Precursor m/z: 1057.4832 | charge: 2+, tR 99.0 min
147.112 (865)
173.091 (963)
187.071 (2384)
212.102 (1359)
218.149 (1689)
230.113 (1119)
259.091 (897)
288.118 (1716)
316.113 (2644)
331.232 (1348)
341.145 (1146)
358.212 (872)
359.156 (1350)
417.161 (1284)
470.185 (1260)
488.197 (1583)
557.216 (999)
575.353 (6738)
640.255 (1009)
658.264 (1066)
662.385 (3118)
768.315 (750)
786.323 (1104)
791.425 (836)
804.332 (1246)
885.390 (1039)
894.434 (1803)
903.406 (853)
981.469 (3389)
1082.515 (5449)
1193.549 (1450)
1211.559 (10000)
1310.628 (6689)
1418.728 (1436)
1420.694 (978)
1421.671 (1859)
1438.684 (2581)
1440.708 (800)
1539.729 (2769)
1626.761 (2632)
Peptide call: ATGEESTQVETSCESPFLAK - 0.99
Molecular formula: C88H140N22O36S | Calculated mass: 2112.9521 Da | Intensity explained: 92% | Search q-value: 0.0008 | Precursor neutral mass: 2112.952 Da
Annotated peaks: y(1) 147.112 | b(2) 173.091 | int(GE) 187.071 | b(3)-H2O 212.102 | y(2) 218.149 | b(3) 230.113 | int(EE) 259.091 | int(TGE) 288.118 | int(GEE) 316.113 | y(3) 331.232 | b(4)-H2O 341.145 | int(PFL) 358.212 | b(4) 359.156 | int(TGEE) 417.161 | b(5)-H2O 470.185 | b(5) 488.197 | b(6)-H2O 557.216 | y(5) 575.353 | b(7)-H2O 658.264 | y(6) 662.385 | b(8)-H2O 786.323 | y(7) 791.425 | b(8) 804.332 | b(9)-H2O 885.390 | y(8) 894.434 | b(9) 903.406 | y(9) 981.469 | y(10) 1082.515 | y(11)-H2O 1193.549 | y(11) 1211.559 | y(12) 1310.628 | y(13) 1438.684 | y(14) 1539.729 | y(15) 1626.761

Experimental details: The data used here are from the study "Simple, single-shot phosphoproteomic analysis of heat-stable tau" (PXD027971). The study's record names Macaca mulatta and Rattus norvegicus. Recorded for this sample: material: dorsolateral prefrontal cortex; time: 15.5 years of age; age group: young; extract: heat-stable fraction, total lysate (unenriched). Protein digestion was performed with trypsin. The measurements were made on Q Exactive.